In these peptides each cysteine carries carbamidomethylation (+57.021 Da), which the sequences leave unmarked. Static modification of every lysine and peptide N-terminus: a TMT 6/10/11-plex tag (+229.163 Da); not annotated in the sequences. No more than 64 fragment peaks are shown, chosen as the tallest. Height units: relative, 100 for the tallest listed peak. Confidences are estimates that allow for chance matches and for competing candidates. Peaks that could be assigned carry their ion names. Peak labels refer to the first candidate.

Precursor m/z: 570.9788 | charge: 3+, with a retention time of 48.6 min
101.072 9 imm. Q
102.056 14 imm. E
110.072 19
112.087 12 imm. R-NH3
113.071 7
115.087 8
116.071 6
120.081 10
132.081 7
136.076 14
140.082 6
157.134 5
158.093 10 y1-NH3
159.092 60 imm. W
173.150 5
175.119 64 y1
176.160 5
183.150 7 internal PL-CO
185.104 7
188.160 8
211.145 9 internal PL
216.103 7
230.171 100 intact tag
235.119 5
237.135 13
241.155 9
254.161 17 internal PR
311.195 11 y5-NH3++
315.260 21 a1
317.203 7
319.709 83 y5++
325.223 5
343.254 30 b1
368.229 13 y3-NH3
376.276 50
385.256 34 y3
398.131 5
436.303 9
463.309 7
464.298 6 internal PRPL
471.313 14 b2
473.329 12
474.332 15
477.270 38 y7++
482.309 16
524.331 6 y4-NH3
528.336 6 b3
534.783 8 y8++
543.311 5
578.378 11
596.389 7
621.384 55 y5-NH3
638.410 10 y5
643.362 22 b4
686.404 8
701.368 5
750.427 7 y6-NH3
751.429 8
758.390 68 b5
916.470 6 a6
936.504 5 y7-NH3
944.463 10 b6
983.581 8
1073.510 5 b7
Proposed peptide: IQGDDWEPRPLR (0.99)
Theoretical neutral mass: 1709.9052 Da | Error: +5.5 ppm | Intensity explained: 71% | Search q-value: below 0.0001 | Order taken from the database: P8-R9, P10-L11

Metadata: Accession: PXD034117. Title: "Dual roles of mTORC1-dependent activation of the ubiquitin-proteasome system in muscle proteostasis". Origin (species): Mus musculus. Sample details: material: skeletal muscle. The proteins had been digested by trypsin. Instrument for these spectra: Q Exactive HF.